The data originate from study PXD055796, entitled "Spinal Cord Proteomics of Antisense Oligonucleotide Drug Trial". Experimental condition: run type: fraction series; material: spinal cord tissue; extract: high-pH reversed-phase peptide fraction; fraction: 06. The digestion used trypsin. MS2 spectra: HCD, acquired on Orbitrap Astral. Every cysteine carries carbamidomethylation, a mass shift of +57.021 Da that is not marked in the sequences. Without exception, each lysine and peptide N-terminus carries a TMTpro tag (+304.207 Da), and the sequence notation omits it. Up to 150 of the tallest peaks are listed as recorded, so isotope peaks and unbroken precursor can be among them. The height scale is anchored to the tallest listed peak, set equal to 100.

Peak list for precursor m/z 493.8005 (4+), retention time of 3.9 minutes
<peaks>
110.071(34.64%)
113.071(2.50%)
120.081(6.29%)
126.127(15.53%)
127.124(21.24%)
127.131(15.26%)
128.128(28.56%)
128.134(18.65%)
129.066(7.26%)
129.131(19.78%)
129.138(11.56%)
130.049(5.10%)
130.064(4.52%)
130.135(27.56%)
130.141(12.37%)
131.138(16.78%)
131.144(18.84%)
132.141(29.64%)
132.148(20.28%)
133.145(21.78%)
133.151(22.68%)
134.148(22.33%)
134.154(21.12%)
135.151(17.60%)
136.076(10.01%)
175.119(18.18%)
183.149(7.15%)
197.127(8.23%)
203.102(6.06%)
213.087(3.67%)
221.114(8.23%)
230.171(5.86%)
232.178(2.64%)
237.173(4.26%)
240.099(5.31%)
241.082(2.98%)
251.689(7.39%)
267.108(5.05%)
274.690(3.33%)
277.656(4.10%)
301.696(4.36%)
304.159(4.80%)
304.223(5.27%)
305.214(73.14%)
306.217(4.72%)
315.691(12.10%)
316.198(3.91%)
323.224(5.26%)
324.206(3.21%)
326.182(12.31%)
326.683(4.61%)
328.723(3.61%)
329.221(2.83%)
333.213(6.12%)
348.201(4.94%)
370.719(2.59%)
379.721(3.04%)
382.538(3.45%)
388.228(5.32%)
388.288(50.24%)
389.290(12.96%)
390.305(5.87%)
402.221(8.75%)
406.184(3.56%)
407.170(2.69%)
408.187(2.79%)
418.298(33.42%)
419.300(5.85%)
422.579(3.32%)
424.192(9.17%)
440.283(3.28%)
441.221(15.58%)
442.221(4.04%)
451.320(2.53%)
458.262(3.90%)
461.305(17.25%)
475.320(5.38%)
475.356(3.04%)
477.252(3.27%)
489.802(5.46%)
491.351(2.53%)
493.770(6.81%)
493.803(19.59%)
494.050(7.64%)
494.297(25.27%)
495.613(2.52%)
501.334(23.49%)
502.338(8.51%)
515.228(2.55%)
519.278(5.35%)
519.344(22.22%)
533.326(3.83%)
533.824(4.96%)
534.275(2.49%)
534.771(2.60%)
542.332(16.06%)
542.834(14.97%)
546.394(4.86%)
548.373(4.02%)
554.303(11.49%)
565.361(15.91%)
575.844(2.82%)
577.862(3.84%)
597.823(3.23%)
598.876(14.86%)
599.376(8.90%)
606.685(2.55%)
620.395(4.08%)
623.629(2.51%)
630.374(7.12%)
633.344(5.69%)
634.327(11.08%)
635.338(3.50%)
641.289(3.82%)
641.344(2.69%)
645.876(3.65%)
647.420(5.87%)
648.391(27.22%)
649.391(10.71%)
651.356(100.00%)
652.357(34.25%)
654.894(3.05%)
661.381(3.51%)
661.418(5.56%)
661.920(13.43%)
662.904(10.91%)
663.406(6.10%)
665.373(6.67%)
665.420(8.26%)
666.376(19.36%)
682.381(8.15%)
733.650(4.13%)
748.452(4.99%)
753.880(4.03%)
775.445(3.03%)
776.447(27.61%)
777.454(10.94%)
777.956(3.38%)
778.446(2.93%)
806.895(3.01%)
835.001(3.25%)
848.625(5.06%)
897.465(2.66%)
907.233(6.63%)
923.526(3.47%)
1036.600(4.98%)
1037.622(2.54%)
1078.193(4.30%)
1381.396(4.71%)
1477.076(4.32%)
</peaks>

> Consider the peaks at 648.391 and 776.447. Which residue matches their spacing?
The residue matching the gap of 128.056 is glutamine (Q), residue mass 128.059.

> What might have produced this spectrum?
1. LTEQLKPLHER [confident]

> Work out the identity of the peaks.
110.07 H immonium | 126.13 reporter ion | 127.12 reporter ion | 127.13 reporter ion | 128.13 reporter ion | 128.13 reporter ion | 129.13 reporter ion | 129.14 reporter ion | 130.14 reporter ion | 130.14 reporter ion | 131.14 reporter ion | 131.14 reporter ion | 132.14 reporter ion | 132.15 reporter ion | 133.15 reporter ion | 133.15 reporter ion | 134.15 reporter ion | 134.15 reporter ion | 135.15 reporter ion | 175.12 y1 | 221.11 y3^2+ | 267.11 int HE | 277.66 y4^2+ | 304.16 y2 | 305.21 whole tag | 306.22 whole tag 13C | 326.18 y5^2+ | 326.68 y5^2+ 13C | 348.20 int PLH | 390.31 a1 | 418.30 b1 | 419.30 b1 13C | 424.19 y3-17 | 441.22 y3 | 442.22 y3 13C | 491.35 a2 | 493.80 precursor^4+ | 494.05 precursor^4+ 13C | 501.33 b2-18 | 502.34 b2-18 13C | 519.34 b2 | 533.33 y6-18^2+ | 533.82 y6-17^2+ | 542.33 y6^2+ | 542.83 y6^2+ 13C | 546.39 int LK | 554.30 y4 | 598.88 y7^2+ | 599.38 y7^2+ 13C | 620.40 a3 | 630.37 b3-18 | 633.34 y5-18 | 634.33 y5-17 | 648.39 b3 | 649.39 b3 13C | 651.36 y5 | 652.36 y5 13C | 661.42 b6^2+ | 662.90 y8^2+ | 663.41 y8^2+ 13C | 748.45 a4 | 776.45 b4 | 777.45 b4 13C

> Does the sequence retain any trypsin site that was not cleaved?
Missed cleavages: none.

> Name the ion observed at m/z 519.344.
m/z 519.344 = b2; the first 2 residues (LT), charge 1+.